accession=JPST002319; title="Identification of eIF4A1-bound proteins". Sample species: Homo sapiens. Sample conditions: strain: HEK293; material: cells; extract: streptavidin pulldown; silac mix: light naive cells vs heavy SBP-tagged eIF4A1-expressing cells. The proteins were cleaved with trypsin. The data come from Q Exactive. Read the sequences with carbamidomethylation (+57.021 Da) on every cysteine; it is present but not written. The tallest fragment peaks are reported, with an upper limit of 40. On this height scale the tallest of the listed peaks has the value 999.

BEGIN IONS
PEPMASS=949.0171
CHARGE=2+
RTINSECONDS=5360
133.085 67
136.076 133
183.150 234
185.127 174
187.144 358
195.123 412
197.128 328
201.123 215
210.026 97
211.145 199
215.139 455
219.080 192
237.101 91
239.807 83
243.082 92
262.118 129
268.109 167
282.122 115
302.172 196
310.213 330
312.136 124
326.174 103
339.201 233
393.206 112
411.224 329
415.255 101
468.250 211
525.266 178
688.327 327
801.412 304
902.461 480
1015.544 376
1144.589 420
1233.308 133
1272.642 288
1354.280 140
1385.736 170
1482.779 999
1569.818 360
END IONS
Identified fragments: 185.127 y1 +R[Label:13C(6)15N(4)]; 411.224 y3 +PE; 525.266 y4 +N; 688.327 y5 +Y; 801.412 y6 +L; 902.461 y7 +T; 1015.544 y8 +L; 1144.589 y9 +E; 1272.642 y10 +Q; 1385.736 y11 +L; 1482.779 y12 +P; 1569.818 y13 +S; 215.139 b2 +IT; 415.255 b4 +IS; 197.128 b2-H2O; 310.213 b3-H2O; 187.144 a2; 183.150 internal PL-CO; 201.123 internal IS; 211.145 internal PL; 302.172 internal TIS; 339.201 internal PLQ; 136.076 imm Y
Candidates, best first:
#1 ITISPLQELTLYNPER[Label:13C(6)15N(4)], 99%
Modified residues: a heavy SILAC label on R16 | Formula: C79[13C]6H139N17[15N]4O27 | Theoretical neutral mass: 1896.0232 Da | Bond coverage: 13 of 15 | Protein: Insulin-like growth factor 2 mRNA-binding protein 3 (IGF2BP3, O00425) | Location: 310-325 | Taxon: Homo sapiens | Stretches of unproven order: I1-T2, P14-E15